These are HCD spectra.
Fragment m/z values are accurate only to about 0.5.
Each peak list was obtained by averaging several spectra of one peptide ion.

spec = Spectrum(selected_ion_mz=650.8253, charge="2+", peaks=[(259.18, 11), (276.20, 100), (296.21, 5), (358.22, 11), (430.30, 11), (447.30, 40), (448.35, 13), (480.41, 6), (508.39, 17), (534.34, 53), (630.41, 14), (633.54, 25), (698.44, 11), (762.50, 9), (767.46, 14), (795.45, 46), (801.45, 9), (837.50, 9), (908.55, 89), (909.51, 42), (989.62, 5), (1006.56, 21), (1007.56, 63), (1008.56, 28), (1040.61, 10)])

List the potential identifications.
GVHVNPYSWNK (99%)

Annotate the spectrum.
276.20 = b3-H2O | 430.30 = y3-NH3 | 447.30 = y3 | 448.35 = y3 13C | 534.34 = y4 | 767.46 = b7 | 837.50 = b8-NH3 | 908.55 = y7 | 909.51 = y7 13C | 989.62 = y8-H2O | 1007.56 = y8 | 1008.56 = y8 13C | 1040.61 = b9

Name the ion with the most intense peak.
m/z 276.20 is identified as b3-H2O, representing the first 3 residues (GVH), charge 1+ after loss of water.

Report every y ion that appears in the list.
y3, y4, y7 and y8.

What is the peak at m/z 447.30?
The signal at m/z 447.30 corresponds to y3, namely the last 3 residues (WNK), charge 1+.